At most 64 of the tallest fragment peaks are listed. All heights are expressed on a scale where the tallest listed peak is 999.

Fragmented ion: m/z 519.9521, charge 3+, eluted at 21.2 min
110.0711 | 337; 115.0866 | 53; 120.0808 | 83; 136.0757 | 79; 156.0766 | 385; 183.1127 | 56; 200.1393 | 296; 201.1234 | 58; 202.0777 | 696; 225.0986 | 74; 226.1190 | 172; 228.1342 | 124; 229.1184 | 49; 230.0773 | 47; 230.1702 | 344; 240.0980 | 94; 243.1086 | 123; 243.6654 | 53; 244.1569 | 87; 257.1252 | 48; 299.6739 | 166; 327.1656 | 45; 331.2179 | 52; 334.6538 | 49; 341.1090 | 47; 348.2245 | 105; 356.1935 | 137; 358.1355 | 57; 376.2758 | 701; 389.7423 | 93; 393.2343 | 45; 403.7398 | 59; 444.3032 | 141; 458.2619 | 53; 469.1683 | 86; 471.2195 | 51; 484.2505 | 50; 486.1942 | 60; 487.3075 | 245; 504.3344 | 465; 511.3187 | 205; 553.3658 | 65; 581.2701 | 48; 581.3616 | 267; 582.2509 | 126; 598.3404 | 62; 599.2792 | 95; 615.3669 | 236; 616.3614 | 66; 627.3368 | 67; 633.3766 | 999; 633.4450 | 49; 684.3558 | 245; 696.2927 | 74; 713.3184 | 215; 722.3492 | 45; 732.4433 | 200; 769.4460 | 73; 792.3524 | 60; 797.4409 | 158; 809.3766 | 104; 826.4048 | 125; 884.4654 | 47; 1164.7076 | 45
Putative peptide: NLQQDNLVEQK(+229.16)
Estimated probability: 0.99
Runners-up: none close
Mods: a TMT 6/10/11-plex tag on K11
Molecular formula: C63[13C]4H113N18[15N]O23
Explained intensity: 52%
Bonds covered: 9 of 10
What each peak is:
- 200.1393: a(2)
- 201.1234: int VE-CO
- 228.1342: b(2)
- 229.1184: int VE
- 230.0773: int DN
- 230.1702: intact tag
- 244.1569: y(2)-NH3^2
- 257.1252: int QQ
- 356.1935: b(3)
- 358.1355: int QDN
- 376.2758: y(1)
- 471.2195: int QDNL
- 484.2505: b(4)
- 486.1942: int QQDN
- 487.3075: y(2)-NH3
- 504.3344: y(2)
- 581.2701: b(5)-H2O
- 582.2509: b(5)-NH3
- 599.2792: b(5)
- 615.3669: y(3)-H2O
- 633.3766: y(3)
- 696.2927: b(6)-NH3
- 713.3184: b(6)
- 732.4433: y(4)
- 809.3766: b(7)-NH3
- 826.4048: b(7)

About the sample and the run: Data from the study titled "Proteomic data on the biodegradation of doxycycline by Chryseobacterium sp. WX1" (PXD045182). Organism: Chryseobacterium sp. P567. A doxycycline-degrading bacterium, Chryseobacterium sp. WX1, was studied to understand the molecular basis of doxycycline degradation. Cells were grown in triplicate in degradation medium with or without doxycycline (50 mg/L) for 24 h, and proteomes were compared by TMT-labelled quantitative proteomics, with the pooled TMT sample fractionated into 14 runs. Recorded for this sample: strain: WX1; material: cells; time: 24 h; medium: doxycycline degradation medium. Enzyme: trypsin. Run on Orbitrap Exploris 480, fragmented with HCD.